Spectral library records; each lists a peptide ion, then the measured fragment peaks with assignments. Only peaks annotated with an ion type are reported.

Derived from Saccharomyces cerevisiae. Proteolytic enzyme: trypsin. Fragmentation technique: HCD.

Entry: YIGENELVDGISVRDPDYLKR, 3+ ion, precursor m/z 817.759
(102.055 | 75) E immonium / (136.076 | 918) Y immonium / (175.119 | 391) y1 / (249.161 | 999) a2 / (277.157 | 214) b2 / (334.180 | 70) b3 / (579.360 | 241) y4 / (689.294 | 46) b6-17 /
(709.894 | 478) y12^2 / (767.412 | 111) y13^2 / (767.915 | 138) y13^2+i / (791.442 | 435) y6 / (873.488 | 195) y15^2 / (873.991 | 249) y15^2+i / (938.002 | 94) y16^2 / (938.509 | 118) y16^2+i /
(995.034 | 144) y17^2 / (995.538 | 248) y17^2+i / (1059.557 | 84) y18^2 / (1079.553 | 173) y19-17^2 / (1088.067 | 921) y19^2
How sure: 0.99

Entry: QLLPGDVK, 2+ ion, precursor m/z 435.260
(101.071 | 97) a1 / (129.103 | 999) y1-18 / (130.087 | 111) y1-17 / (147.113 | 234) y1 / (214.156 | 163) a2 / (224.141 | 164) b2-18 / (228.174 | 82) y2-18 / (242.150 | 89) b2 /
(246.182 | 274) y2 / (258.146 | 155) y5^2 / (270.111 | 219) internal PGD / (337.225 | 124) b3-18 / (355.238 | 50) b3 / (369.180 | 96) internal PGDV / (418.234 | 56) y4 / (426.259 | 44) p-18^2 /
(515.285 | 499) y5 / (606.328 | 148) b6-18 / (628.376 | 124) y6
How sure: 0.99

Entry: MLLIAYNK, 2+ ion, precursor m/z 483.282
(104.054 | 380) M immonium / (129.103 | 495) y1-18 / (130.087 | 125) y1-17 / (136.076 | 643) Y immonium / (147.114 | 199) y1 / (217.138 | 999) a2 / (244.132 | 88) y2-17 / (245.134 | 456) b2 /
(261.157 | 251) y2 / (298.215 | 101) internal LIA / (349.151 | 70) internal AYN / (424.223 | 203) y3 / (495.257 | 322) y4 / (608.343 | 196) y5 / (721.434 | 316) y6 / (834.512 | 75) y7
How sure: 0.99

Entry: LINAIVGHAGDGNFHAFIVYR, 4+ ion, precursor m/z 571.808
(110.072 | 718) H immonium / (120.081 | 225) F immonium / (136.077 | 85) Y immonium / (158.093 | 209) y1-17 / (167.093 | 41) internal GH-28 / (175.120 | 149) y1 / (186.088 | 411) internal NA / (195.089 | 160) internal GH /
(199.181 | 999) a2 / (209.104 | 73) internal HA / (227.176 | 185) b2 / (228.136 | 103) internal IN / (266.127 | 69) internal GHA / (270.182 | 55) internal IVG / (294.155 | 122) internal VGH / (299.173 | 409) internal INA /
(338.184 | 49) y2 / (341.219 | 62) b3 / (365.194 | 48) internal VGHA / (437.255 | 80) y3 / (453.259 | 124) y7^2 / (535.266 | 112) y14^3 / (550.339 | 122) y4 / (554.276 | 129) y15^3 /
(587.298 | 104) y16^3 / (612.319 | 70) y10^2 / (648.673 | 35) y18^3 / (649.675 | 46) b19^3 / (697.406 | 368) y5 / (725.356 | 72) y13-17^2 / (733.863 | 258) y13^2 / (758.887 | 59) b15^2 /
(768.444 | 527) y6 / (802.392 | 149) y14^2 / (822.400 | 43) y15-17^2 / (830.908 | 235) y15^2 / (880.438 | 177) y16^2 / (905.502 | 195) y7 / (929.524 | 712) b10-17 / (1052.582 | 82) y8 /
(1223.638 | 94) y10 / (1395.698 | 143) y12 / (1466.725 | 156) y13
How sure: 0.99